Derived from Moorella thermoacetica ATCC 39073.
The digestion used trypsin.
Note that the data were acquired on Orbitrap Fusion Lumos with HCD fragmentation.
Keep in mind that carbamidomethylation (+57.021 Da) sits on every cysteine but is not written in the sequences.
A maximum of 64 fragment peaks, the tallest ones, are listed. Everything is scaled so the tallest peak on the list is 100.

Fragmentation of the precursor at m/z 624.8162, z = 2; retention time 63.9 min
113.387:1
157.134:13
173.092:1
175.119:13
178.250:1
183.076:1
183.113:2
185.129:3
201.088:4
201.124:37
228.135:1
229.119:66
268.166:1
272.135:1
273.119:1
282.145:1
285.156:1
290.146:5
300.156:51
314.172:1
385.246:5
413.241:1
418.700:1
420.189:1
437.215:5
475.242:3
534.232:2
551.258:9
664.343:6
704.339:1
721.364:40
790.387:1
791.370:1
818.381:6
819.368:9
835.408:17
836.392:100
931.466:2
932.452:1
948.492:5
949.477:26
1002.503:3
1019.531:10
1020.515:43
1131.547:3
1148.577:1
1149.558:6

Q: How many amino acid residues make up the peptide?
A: Length: 11 residues.

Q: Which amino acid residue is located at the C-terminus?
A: Arginine, written R.

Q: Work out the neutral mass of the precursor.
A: By the relation M = (m/z − 1.00728) × 2, M is 1247.618 Da.

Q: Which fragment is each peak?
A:
175.119	y1 +R
290.146	y2 +D
437.215	y3 +F
551.258	y4 +N
664.343	y5 +L
721.364	y6 +G
836.392	y7 +N(deam)
418.700	y7^2
949.477	y8 +I
475.242	y8^2
1020.515	y9 +A
1149.558	y10 +E
229.119	b2 +VE
300.156	b3 +A
413.241	b4 +I
272.135	y2-H2O
273.119	y2-NH3
420.189	y3-NH3
534.232	y4-NH3
704.339	y6-NH3
818.381	y7-H2O
819.368	y7-NH3
931.466	y8-H2O
932.452	y8-NH3
1002.503	y9-H2O
1131.547	y10-H2O
282.145	b3-H2O
201.124	a2
385.246	a4
157.134	internal-AI-CO
173.092	internal-EA-CO
183.076	internal-EA-H2O
185.129	internal-AI
201.088	internal-EA
228.135	internal-LN
285.156	internal-GLN
314.172	internal-EAI

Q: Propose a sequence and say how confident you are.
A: VEAIN(deam)GLNFDR
Confidence: 99%

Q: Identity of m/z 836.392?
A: mz=836.392; ion=y7; description=the last 7 residues (NGLNFDR), charge 1+

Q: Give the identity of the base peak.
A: The peak at m/z 836.392 comes from y7, that is, the last 7 residues (NGLNFDR), charge 1+.

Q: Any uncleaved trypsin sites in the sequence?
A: Zero missed sites.